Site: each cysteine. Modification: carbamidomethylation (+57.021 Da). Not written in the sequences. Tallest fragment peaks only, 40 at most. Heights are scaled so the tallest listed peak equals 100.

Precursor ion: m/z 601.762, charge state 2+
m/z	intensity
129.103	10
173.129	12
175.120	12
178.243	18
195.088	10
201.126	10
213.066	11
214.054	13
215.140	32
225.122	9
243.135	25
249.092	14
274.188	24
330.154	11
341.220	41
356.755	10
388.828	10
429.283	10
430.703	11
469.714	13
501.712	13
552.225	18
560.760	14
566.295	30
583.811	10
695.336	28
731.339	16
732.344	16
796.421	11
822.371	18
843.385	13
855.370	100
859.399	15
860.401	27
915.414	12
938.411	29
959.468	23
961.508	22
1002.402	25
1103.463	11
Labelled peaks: 175.120 y(1), 274.188 y(2), 566.295 y(4), 695.336 y(5), 855.370 y(6), 1002.402 y(7), 501.712 y(7)(2+), 1103.463 y(8), 552.225 y(8)(2+), 201.126 b(2), 938.411 y(7)-64, 330.154 b(3)-18, 173.129 a(2)
Suggested sequence: VTM(ox)CEYEVR
Confidence in the match: 0.99
Close rivals: nothing close
Calculated mass: 1201.5107 Da | Backbone bonds with an ion: 7 of 8 | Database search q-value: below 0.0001 | Protein's organism: Caenorhabditis elegans | Measured neutral mass: 1201.509 Da | Residues whose order the peaks leave open: Y6-E7

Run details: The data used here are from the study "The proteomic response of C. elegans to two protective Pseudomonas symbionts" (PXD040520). The sample was sourced from Caenorhabditis elegans. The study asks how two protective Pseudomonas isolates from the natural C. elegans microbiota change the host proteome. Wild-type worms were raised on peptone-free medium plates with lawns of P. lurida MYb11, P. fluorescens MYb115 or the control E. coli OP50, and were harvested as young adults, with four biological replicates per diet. Experimental condition: material: whole body; genotype: wild type; treatment: Escherichia coli OP50 (control); time: 12 h post L4 (young adult); medium: peptone-free medium plates. The proteins had been digested by trypsin. Measured on Orbitrap Fusion Lumos (HCD).